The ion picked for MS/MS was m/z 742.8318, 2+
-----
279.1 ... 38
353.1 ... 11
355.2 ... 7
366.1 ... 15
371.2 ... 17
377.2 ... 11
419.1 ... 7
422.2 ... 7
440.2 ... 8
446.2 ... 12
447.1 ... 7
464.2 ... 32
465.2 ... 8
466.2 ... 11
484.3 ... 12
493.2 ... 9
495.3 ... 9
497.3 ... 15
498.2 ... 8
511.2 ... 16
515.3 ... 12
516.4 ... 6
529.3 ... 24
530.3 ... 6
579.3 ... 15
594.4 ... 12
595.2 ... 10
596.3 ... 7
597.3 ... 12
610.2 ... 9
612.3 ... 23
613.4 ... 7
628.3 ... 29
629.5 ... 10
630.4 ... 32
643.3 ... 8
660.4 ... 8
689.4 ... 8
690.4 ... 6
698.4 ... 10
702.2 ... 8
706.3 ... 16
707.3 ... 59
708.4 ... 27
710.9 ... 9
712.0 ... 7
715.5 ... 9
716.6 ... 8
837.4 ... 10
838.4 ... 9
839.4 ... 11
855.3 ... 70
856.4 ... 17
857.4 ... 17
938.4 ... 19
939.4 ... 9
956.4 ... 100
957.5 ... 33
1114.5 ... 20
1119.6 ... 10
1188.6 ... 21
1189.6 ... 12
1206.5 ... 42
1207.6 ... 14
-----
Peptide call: ELQSATINDM(ox)SPY
Match confidence: very strong, 99%
Next best: n/a
Mods: oxidation on M10
Theoretical neutral mass: 1483.6501 Da
Error: -0.7 ppm
Measured neutral mass: 1483.649 Da
Cleavage: one end was not made by the enzyme
Fragment assignments: 279.1: y2, 366.1: y3, 628.3: y5, 855.3: y7, 956.4: y8, 1114.5: y10, 371.2: b3, 529.3: b5, 630.4: b6, 857.4: b8, 1206.5: b11, 610.2: y5-H2O, 938.4: y8-H2O, 353.1: b3-H2O, 440.2: b4-H2O, 511.2: b5-H2O, 612.3: b6-H2O, 839.4: b8-H2O, 1188.6: b11-H2O, 530.3: b5 isotope, 629.5: y5 isotope, 856.4: y7 isotope, 939.4: y8-H2O isotope, 957.5: y8 isotope, 1189.6: b11-H2O isotope, 1207.6: b11 isotope

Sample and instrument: Proteins were cut into peptides with trypsin. MS/MS on LTQ Orbitrap Velos, fragmentation by CID. Fragment tolerance: 0.5 m/z.